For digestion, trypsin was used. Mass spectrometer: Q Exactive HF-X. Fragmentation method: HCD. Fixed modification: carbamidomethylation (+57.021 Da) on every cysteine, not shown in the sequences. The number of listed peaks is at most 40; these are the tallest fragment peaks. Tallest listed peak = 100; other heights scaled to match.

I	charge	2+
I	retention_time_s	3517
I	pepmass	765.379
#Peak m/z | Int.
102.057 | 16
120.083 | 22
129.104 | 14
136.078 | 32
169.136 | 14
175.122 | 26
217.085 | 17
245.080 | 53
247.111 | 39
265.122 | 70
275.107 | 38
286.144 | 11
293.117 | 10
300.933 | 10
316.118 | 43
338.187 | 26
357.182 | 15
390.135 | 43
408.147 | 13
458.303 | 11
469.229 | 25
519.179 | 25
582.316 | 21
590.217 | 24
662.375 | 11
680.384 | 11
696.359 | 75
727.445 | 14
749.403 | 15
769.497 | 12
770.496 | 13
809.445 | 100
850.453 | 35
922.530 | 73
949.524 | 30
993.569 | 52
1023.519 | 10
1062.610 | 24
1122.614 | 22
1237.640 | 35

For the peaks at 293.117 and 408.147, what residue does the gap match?
Between the peaks lies a gap of 115.030, matching aspartate (D), for which the residue mass is 115.027.

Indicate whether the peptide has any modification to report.
None to report.

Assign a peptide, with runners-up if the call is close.
- EYDEALLNLMYR (0.99)

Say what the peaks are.
y6+ 809.45, y5+ 696.36, y7+ 922.53, a2+ 265.12, int DE 245.08, y8+ 993.57, b3-H2O+ 390.14, int DEA 316.12, b2-H2O+ 275.11, y10+ 1237.64, immonium Y 136.08, y1+ 175.12, y2+ 338.19, y3+ 469.23, b4-H2O+ 519.18, b5-H2O+ 590.22, y9+ 1122.61, y4+ 582.32, int DE-CO 217.09, a1+ 102.06, b3+ 408.15, b2+ 293.12